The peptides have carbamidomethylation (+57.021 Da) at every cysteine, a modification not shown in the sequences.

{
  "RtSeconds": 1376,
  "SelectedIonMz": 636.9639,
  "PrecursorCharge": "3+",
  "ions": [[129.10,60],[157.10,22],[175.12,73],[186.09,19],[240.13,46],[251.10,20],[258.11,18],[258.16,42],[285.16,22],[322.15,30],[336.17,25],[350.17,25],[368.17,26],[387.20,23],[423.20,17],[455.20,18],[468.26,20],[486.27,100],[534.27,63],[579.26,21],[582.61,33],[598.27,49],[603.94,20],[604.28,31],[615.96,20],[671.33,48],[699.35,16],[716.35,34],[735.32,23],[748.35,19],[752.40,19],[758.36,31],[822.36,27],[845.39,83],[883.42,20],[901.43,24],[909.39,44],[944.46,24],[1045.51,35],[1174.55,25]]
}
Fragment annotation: y1 +R = 175.12; y2 +M[+15.9949] = 322.15; y4 +FE = 598.27; y5 +H = 735.32; y5++ = 368.17; y6 +S = 822.36; y7 +S = 909.39; y7++ = 455.20; y12++ = 748.35; y15+++ +GQE = 603.94; b2 +VG = 157.10; b3 +Q = 285.16; b8 = 901.43; b11 +VSS = 1174.55; y2-CH4SO = 258.16; y3-CH4SO = 387.20; y4-CH4SO = 534.27; y5-CH4SO = 671.33; y5-CH4SO++ = 336.17; y6-CH4SO = 758.36; y7-CH4SO = 845.39; y7-CH4SO++ = 423.20; y8-CH4SO = 944.46; y9-CH4SO = 1045.51; y12-CH4SO++ = 716.35; b8-H2O = 883.42; a2 = 129.10; internal GQ = 186.09; internal QE = 258.11; y15+++ isotope = 604.28
Plausible peptides:
  VGQEKEETVSSHFEM[+15.9949]R	99%
Molecular formula: C79H125N23O30S; Precursor error: +0.8 ppm; Explained intensity: 76%; Bond coverage: 11 of 15; Taxon: Homo sapiens; Precursor neutral mass: 1907.870 Da; Order taken from the database: K5-T8, F13-E14

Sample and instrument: Sample origin: Homo sapiens. Experimental condition: clinical group: histologically normal; time: fetal; material: ovary; extract: basic reversed-phase peptide fractionation; method: basic reversed-phase fractionation, LTQ Orbitrap Elite; fraction: 16. Digestion of the proteins employed trypsin. Ions fragmented via HCD.